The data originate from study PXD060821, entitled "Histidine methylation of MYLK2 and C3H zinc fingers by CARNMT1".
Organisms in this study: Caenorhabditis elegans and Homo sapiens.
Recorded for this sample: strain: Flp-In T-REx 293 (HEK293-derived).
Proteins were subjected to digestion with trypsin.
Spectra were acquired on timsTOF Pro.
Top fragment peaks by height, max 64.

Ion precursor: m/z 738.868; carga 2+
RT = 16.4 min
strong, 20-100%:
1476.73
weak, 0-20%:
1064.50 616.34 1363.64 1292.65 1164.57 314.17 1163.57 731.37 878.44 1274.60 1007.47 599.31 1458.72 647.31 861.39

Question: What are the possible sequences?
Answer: LAEVGEFDPSKER
Confidence: near certain
Runners-up: none

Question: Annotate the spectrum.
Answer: 616.34 y5, 731.37 y6, 878.44 y7, 1007.47 y8, 1064.50 y9, 1163.57 y10, 1363.64 y12, 314.17 b3, 599.31 b6, 861.39 b8, 1274.60 y11-H2O, 1476.73 parent, 1164.57 y10+i

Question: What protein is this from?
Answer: Coiled-coil domain-containing protein 106 (CCDC106, Q9BWC9, Homo sapiens), residues 230 to 242.

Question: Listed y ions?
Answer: y5, y6, y7, y8, y9, y10 and y12.

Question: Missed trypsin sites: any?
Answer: It contains 1, located after K11.

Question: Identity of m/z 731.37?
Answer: m/z 731.37 is labelled y6, which refers to the last 6 residues (DPSKER), charge 1+.